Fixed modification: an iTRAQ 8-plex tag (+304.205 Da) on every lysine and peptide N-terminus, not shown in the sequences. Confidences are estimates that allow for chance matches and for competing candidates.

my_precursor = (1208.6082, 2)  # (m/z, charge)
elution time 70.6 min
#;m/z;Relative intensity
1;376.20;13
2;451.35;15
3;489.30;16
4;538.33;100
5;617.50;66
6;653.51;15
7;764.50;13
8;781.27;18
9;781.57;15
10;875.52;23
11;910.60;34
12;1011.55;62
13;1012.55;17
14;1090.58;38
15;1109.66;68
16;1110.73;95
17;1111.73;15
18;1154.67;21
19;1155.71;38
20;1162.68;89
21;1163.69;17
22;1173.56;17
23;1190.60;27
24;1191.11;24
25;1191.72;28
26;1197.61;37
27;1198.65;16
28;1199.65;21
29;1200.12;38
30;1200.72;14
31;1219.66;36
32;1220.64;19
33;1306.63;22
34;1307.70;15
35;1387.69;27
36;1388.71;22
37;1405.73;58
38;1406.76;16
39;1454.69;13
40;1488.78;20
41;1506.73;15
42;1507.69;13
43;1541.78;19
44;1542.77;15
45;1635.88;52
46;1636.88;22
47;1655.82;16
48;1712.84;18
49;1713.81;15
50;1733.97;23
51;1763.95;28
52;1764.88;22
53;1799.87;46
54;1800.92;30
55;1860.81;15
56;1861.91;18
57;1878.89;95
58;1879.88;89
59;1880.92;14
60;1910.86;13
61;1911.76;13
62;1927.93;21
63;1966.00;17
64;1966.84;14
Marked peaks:
- y1, 451.35
- y2, 538.33
- y3, 653.51
- y4, 781.57
- y5, 910.60
- y6, 1011.55
- y7, 1110.73
- y8, 1197.61
- y10, 1454.69
- y11, 1541.78
- y12, 1655.82
- y13, 1712.84
- y14, 1799.87
- y15, 1927.93
- b1, 376.20
- b2, 489.30
- b3, 617.50
- b6, 875.52
- b8, 1090.58
- b9, 1219.66
- b10, 1306.63
- b11, 1405.73
- b12, 1506.73
- b13, 1635.88
- b14, 1763.95
- b15, 1878.89
- b16, 1966.00
- y4-17, 764.50
- y15-17, 1910.86
- b11-18, 1387.69
- b12-18, 1488.78
- b15-17, 1861.91
- precursor-18^2, 1199.65
- y6+i, 1012.55
- y7+i, 1111.73
- y8+i, 1198.65
- b9+i, 1220.64
- b10+i, 1307.70
- b11+i, 1406.76
- b12+i, 1507.69
- y11+i, 1542.77
- b13+i, 1636.88
- y13+i, 1713.81
- b14+i, 1764.88
- y14+i, 1800.92
- b15+i, 1879.88
- y15-17+i, 1911.76
- b16+i, 1966.84
Candidates:
1) ALQSGNSQESVTEQDSK	90%
Elemental formula: C85[13C]14H166N28[15N]2O39
Error: -13.3 ppm
Specificity: one end was not made by the enzyme
Order not shown by the fragments: none

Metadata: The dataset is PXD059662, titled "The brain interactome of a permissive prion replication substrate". Species: Mus musculus. Sample conditions: material: brain; treatment: in vivo formaldehyde crosslinking (transcardiac perfusion); extract: anti-PrP immunoprecipitation eluate (HuM-D18 Fab), tryptic peptides. Protease for the digest: trypsin. Fragmentation by CID; spectra measured on Orbitrap Fusion. Fragment tolerance: 0.5 m/z.